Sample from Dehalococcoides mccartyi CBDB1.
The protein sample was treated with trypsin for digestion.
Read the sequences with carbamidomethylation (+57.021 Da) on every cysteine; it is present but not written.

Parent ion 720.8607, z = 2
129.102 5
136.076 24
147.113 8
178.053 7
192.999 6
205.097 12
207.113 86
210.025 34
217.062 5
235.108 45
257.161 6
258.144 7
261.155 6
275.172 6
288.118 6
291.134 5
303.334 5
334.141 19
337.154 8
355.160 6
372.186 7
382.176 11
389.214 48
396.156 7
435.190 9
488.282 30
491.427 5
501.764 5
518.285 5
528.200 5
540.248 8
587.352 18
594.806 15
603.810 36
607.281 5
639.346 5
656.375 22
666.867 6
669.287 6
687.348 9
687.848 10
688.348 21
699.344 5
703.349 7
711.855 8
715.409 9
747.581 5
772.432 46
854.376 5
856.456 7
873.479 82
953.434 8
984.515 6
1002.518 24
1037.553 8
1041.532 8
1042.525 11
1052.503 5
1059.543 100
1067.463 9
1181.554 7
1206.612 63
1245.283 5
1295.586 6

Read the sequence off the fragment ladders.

The neutral mass calculated from the precursor m/z 720.8607 and charge 2+ is 1439.707 Da.

y series (read from the C-terminus; start 19.018, water plus a proton):
y1 147.113: +128.095 = K
y2 275.172: +128.059 = Q
y3 389.214: +114.042 = N
y4 488.282: +99.068 = V
y5 587.352: +99.070 = V
y6 715.409: +128.057 = Q
y7 772.432: +57.023 = G
y8 873.479: +101.047 = T
y9 1002.518: +129.039 = E
y10 1059.543: +57.025 = G
y11 1206.612: +147.069 = F
MH+ - last y ion: 234.10 = possibly A + Y, or F + S, or H + P

The b ladder begins at 1.007 (a proton) and is read from the N-terminus:
b2 235.108: +234.101 = possibly A + Y, or F + S, or H + P
b3 382.176: +147.068 = F
b 669.287: +287.111 = possibly T + W
b 854.376: +185.089 = possibly A + N, or G + Q
b 953.434: +99.058 = V
b 1052.503: +99.069 = V
From the end of the b ladder to the whole peptide (MH+, less water): 370.20 = a gap, not read here

These steps get as far as {234.101}FGETGQVVNQK, leaving the gaps open.

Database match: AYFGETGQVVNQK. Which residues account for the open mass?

AY accounts for the 234.101 gap (calc. 234.100).
The peptide's calculated mass is 1439.704 Da.

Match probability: 0.99
Peak identities: 1059.543 -> y10, 207.113 -> a2, 873.479 -> y8, 1206.612 -> y11, 389.214 -> y3, 772.432 -> y7, 235.108 -> b2, 603.810 -> y11++, 488.282 -> y4, 136.076 -> Imm-Y, 1002.518 -> y9, 334.141 -> FGE internal, 587.352 -> y5, 594.806 -> y11-H2O++, 205.097 -> FG internal, 382.176 -> b3, 1042.525 -> y10-NH3, 715.409 -> y6, 435.190 -> FGET internal, 711.855 -> precursor-H2O++, 1041.532 -> y10-H2O, 147.113 -> y1, 953.434 -> b9, 856.456 -> y8-NH3, 372.186 -> y3-NH3, 258.144 -> y2-NH3, 275.172 -> y2, 257.161 -> y2-H2O, 288.118 -> GET internal, 669.287 -> b6, 984.515 -> y9-H2O, 854.376 -> b8, 501.764 -> y9++, 129.102 -> y1-H2O, 1052.503 -> b10